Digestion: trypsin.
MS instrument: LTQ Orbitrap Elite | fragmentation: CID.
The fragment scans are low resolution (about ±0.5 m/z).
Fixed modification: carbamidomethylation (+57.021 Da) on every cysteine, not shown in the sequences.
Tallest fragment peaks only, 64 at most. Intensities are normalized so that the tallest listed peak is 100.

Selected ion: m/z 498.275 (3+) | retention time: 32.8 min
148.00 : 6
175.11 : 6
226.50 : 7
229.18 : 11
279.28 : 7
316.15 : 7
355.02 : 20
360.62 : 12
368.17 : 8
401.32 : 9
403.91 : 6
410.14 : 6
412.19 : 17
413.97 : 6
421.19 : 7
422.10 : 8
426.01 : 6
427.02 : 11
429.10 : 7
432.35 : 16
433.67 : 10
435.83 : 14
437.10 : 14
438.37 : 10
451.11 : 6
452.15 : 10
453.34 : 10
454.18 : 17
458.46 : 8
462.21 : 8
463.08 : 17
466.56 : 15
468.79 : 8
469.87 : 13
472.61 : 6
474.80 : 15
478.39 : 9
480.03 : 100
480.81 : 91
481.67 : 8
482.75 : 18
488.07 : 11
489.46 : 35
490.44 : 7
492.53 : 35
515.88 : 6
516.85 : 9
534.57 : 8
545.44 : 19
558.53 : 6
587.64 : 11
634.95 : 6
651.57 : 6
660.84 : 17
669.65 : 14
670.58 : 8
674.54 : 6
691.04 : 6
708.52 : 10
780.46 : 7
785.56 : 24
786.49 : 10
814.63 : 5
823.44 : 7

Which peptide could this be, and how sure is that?
SREALLDYLKER
Confidence: firm, 99%

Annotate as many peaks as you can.
492.53 is precursor-H2O+++, 785.56 is b7, 545.44 is y4, 412.19 is y6++, 432.35 is y3, 474.80 is b8++, 786.49 is b7 iso1, 708.52 is y5, 468.79 is y7++, 279.28 is b5++, 823.44 is y6, 175.11 is y1

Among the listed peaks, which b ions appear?
b5, b7 and b8.

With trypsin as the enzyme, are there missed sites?
Number missed: 2, directly after R2 and K10.

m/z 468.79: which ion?
Identity of m/z 468.79: y7++ - the last 7 residues (LDYLKER), charge 2+.

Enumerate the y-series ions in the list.
y1, y3, y4, y5, y6 and y7.